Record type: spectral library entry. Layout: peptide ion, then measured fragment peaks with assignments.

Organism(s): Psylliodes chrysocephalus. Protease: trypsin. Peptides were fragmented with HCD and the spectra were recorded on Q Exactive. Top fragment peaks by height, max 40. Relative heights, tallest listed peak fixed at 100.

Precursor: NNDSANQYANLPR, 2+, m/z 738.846
129.102 23
147.112 10
175.119 22 y1
183.112 9
184.072 22
195.040 8
201.123 28
211.107 7
212.067 31 b2-NH3
229.093 56 b2
261.155 21
272.171 100 y2
275.080 6
310.065 17
327.094 26 b3-NH3
344.121 24 b3
372.185 14
385.255 32 y3
389.212 14
396.114 8
413.141 7 b4-H2O
414.127 9 b4-NH3
431.151 8 b4
467.151 10
484.177 7 b5-H2O
499.299 35 y4
502.303 7
520.351 10
570.338 66 y5
616.337 18
646.335 19
706.389 23
729.430 9
733.401 67 y6
861.451 32 y7
958.466 18 y8-NH3
975.502 67 y8
1046.542 45 y9
1133.570 62 y10
1248.585 42 y11
Match probability: 0.99

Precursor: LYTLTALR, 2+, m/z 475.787
72.081 7
86.097 100 immonium L/I
104.053 8
120.081 12
129.102 11
136.076 77 immonium Y
147.113 11
171.076 49
175.119 15 y1
187.144 40 internal TL-CO
199.180 19
201.123 12
204.134 12
215.139 13 internal TL
219.080 70
221.128 6
237.123 10
247.075 11
249.160 82 a2
251.102 11
277.154 20 b2
279.097 6
328.709 7 y6-H2O^2
335.174 15
360.190 6 b3-H2O
371.227 8
410.239 12 y7-H2O^2
448.261 9
460.288 26 y4
466.779 6 precursor-H2O^2
547.328 7
559.314 6
573.373 18 y5
674.420 72 y6
684.400 6
705.397 30
724.352 8
735.417 12
819.469 6 y7-H2O
837.483 12 y7
Match probability: 0.99

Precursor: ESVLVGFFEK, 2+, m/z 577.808
84.045 6 immonium E-H2O
84.081 7 immonium K-NH3
86.097 100 immonium L/I
102.055 11 a1
110.072 13
120.081 29 immonium F
129.102 15 y1-H2O
130.086 9 y1-NH3
136.076 7
147.113 18 y1
157.134 5
171.077 6
185.165 14 internal VL-CO
187.108 11 internal SV
189.087 9 a2
199.071 20 b2-H2O
213.160 8 internal VL
215.139 16
217.082 14 b2
243.133 7
244.165 8
252.134 5
258.144 6 y2-H2O
276.155 10 y2
277.119 7 internal FE
280.129 6
298.140 25 b3-H2O
316.150 12 b3
352.164 6 internal GFF
383.229 13
411.224 16 b4-H2O
423.225 16 y3
517.273 14
570.291 6 y4
592.258 6
627.314 58 y5
726.383 37 y6
839.468 26 y7
856.368 6
938.531 6 y8
Match probability: 0.99